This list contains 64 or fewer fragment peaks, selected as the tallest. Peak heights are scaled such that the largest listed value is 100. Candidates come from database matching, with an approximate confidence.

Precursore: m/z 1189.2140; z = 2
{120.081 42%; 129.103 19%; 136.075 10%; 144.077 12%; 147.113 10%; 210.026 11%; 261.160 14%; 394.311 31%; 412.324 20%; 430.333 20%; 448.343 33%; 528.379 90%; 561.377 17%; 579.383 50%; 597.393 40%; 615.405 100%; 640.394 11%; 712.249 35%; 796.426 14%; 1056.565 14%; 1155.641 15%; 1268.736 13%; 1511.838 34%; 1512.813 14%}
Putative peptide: VVGTIGILIGSVIVFIGASSFLSK
Certainty: 90%
Calculated mass: 2376.4032 Da
Matched intensity: 26%
Peak labels: imm. F at 120.081, y1-H2O at 129.103, y1 at 147.113, b7 at 640.394, y8 at 796.426, y10 at 1056.565, y11 at 1155.641, y12 at 1268.736, y15 at 1511.838

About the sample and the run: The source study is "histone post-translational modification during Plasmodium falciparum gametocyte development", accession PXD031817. The sample was prepared from Plasmodium falciparum 3D7. Sample details: strain: 3D7; material: gametocytes; extract: acid-extracted histones, in-gel digest. Protease used: trypsin. The data come from Q Exactive Plus.